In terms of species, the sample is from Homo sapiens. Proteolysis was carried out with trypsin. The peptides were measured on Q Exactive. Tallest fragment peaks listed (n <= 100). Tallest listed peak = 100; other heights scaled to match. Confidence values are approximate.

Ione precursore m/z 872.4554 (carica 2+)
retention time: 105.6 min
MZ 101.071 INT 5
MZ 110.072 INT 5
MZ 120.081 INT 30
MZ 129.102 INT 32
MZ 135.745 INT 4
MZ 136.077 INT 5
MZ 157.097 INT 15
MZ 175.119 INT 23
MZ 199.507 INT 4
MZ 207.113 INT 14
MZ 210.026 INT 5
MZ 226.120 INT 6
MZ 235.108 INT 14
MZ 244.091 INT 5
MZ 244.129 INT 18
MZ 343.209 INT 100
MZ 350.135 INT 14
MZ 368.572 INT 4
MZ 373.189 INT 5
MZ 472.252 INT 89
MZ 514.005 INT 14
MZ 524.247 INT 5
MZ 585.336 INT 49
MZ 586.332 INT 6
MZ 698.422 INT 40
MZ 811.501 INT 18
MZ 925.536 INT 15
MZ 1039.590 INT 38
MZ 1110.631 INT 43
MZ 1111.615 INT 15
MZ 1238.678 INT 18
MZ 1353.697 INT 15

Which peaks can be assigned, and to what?
Imm-Q at 101.071 | Imm-F at 120.081 | a(2)+ at 129.102 | b(2)+ at 157.097 | y(1)+ at 175.119 | internal SF-CO at 207.113 | b(3)-H2O+ at 226.120 | internal SF at 235.108 | internal DQ at 244.091 | b(3)+ at 244.129 | y(3)+ at 343.209 | internal SFD at 350.135 | b(4)-H2O+ at 373.189 | y(4)+ at 472.252 | y(5)+ at 585.336 | y(6)+ at 698.422 | y(7)+ at 811.501 | y(9)+ at 1039.590 | y(10)+ at 1110.631 | y(11)+ at 1238.678

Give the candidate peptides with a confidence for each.
GVSFDQANNLLIEPAR
ID confidence: firm

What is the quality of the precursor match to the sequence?
Referenced to the computed m/z of 872.4549, the error is +0.6 ppm.